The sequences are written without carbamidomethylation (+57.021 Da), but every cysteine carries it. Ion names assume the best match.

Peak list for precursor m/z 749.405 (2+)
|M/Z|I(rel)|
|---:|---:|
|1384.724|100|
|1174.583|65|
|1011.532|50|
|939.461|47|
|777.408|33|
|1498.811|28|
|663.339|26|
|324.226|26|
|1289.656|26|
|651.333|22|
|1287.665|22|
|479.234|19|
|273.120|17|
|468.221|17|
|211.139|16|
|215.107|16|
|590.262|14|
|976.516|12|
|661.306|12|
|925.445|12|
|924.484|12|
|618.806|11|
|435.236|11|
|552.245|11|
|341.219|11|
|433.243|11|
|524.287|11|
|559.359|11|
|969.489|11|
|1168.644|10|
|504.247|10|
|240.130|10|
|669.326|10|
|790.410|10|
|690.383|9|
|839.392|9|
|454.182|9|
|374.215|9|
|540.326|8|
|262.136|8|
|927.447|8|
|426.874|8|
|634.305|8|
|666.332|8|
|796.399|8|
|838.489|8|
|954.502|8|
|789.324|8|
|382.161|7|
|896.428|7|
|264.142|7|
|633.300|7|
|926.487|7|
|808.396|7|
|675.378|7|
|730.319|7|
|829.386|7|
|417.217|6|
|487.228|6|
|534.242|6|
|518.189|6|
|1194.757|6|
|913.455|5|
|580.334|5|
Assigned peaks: 262.14: y2 +DK | 690.38: y6 | 777.41: y7 +S | 924.48: y8 +F | 1011.53: y9 +S | 1174.58: y10 +Y | 1287.67: y11 +L | 1384.72: y12 +P | 324.23: b3 +IPL | 939.46: b8 | 790.41: b7-H2O | 417.22: internal-SMVV
Peptide call: IPLYSFSMVVVDK
Probability correct: 99%
PTMs: none
Molecular formula: C71H112N14O19S
Calculated monoisotopic mass: 1496.7949 Da
Bond coverage: 9 of 12
Protein: Sushi-repeat-containing protein SRPX (Srpx, Q9R0M3)
Residues: 409-421
Order taken from the database: D12-K13

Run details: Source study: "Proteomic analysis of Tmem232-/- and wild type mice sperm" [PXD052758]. This one is from Mus musculus. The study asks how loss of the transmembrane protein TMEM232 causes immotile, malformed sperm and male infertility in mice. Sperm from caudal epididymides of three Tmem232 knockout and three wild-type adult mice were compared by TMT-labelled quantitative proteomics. Recorded for this sample: material: sperm from caudal epididymis; time: 8 weeks old; multiplexed genotypes: Tmem232 knockout and wild type. The enzyme used for digestion was trypsin. Measurements were performed with timsTOF Pro as the instrument. Fragment m/z values are singly charged equivalents where a charge could be assigned, and as recorded otherwise.